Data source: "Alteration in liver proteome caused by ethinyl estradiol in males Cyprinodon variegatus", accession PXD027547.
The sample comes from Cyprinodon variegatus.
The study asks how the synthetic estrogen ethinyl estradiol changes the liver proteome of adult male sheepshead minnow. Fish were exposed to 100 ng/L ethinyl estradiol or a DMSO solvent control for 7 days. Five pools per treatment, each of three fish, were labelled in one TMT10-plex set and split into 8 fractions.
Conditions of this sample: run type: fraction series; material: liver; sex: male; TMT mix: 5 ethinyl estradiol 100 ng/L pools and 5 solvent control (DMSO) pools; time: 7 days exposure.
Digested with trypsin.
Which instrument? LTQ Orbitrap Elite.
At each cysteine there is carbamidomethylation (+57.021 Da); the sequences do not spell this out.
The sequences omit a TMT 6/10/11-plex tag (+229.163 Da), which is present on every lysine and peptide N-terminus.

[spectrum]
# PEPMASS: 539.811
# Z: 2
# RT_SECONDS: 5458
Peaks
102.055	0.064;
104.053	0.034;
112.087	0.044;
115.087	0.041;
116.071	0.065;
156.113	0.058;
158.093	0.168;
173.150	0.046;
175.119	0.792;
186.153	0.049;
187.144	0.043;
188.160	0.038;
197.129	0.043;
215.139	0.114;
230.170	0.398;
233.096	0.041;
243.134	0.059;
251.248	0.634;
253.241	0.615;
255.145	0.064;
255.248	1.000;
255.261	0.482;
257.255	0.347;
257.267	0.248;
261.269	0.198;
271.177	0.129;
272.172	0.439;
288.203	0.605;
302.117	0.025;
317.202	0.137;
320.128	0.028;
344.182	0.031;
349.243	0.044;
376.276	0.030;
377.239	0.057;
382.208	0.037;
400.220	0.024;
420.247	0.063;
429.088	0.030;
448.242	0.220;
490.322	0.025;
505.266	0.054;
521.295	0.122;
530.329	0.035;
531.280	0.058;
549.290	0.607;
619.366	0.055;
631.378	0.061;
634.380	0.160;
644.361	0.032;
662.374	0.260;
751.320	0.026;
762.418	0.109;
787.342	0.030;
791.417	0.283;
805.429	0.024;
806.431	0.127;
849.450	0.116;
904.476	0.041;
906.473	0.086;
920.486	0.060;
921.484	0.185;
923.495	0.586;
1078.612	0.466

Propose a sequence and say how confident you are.
SMTIEIR (prob. 0.99)

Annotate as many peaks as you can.
y1 (175.12); y2 (288.20); y4 (530.33); y5 (631.38); y6 (762.42); b1 (317.20); b2 (448.24); b3 (549.29); b4 (662.37); b5 (791.42); y1-NH3 (158.09); y2-NH3 (271.18); y3-NH3 (400.22); b3-H2O (531.28); b4-H2O (644.36); a2 (420.25); a3 (521.30); a4 (634.38); precursor (1078.61); internal TIE (344.18); imm E (102.06); imm M (104.05); imm R-NH3 (112.09); whole tag (230.17)

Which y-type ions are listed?
y1, y2, y4, y5 and y6.

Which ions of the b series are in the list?
b1, b2, b3, b4 and b5.

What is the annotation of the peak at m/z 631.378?
The ion at m/z 631.378 is y5, corresponding to the last 5 residues (TIEIR), charge 1+.

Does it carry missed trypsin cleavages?
It has none.